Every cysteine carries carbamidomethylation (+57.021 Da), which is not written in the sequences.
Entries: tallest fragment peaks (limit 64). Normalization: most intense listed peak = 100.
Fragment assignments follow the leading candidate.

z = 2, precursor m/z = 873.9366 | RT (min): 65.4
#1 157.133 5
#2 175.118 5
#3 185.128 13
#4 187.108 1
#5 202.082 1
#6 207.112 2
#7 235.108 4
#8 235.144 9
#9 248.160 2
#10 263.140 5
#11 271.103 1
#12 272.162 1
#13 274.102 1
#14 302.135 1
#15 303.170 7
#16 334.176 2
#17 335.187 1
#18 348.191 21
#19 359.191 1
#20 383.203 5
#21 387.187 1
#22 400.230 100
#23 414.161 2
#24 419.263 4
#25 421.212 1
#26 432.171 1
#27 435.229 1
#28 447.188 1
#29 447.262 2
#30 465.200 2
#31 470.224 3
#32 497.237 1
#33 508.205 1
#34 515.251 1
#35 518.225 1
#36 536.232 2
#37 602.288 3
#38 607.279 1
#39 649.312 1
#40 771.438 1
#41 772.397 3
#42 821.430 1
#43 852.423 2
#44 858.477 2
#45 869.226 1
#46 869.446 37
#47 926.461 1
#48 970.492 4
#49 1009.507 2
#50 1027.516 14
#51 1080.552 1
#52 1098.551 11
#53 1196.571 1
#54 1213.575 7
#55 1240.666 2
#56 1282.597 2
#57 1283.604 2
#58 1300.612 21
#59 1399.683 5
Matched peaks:
m/z 400.230: y_4
m/z 869.446: y_9
m/z 348.191: b_3
m/z 1300.612: y_14
m/z 1027.516: y_11
m/z 185.128: b_2
m/z 1098.551: y_12
m/z 235.144: internal YV-CO
m/z 1213.575: y_13
m/z 383.203: y_4-NH3
m/z 175.118: y_1
m/z 263.140: internal YV
m/z 157.133: a_2
m/z 1399.683: y_15
m/z 970.492: y_10
m/z 235.108: internal AY
m/z 419.263: a_4
m/z 602.288: y_6
m/z 470.224: internal PGISD
m/z 772.397: y_8
m/z 1283.604: y_14-H2O 13C
m/z 1282.597: y_14-H2O
m/z 334.176: internal AYV
m/z 1009.507: y_11-H2O
m/z 447.262: b_4
m/z 207.112: internal AY-CO
m/z 852.423: y_9-NH3
m/z 465.200: internal YVSD
m/z 435.229: y_9^2+
m/z 302.135: internal VSD
m/z 649.312: b_6
m/z 515.251: y_5
m/z 187.108: internal VS
m/z 1080.552: y_12-H2O
m/z 274.102: internal SDA
Proposed sequence: IAYVSDAGTPGISDPGAR
Estimated probability: 99%
Mods: none
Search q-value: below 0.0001
Source protein: Ribosomal RNA small subunit methyltransferase I (yraL, Q1LHS3)
Location: 91-108
Neutral mass: 1745.859 Da

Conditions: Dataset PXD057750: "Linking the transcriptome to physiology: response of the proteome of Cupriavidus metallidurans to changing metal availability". Sampled organism(s): Cupriavidus metallidurans CH34. The sample: medium: Tris-buffered mineral salt medium with sodium gluconate. Cleaved with trypsin. How were the spectra acquired? On Orbitrap Exploris 480, using HCD.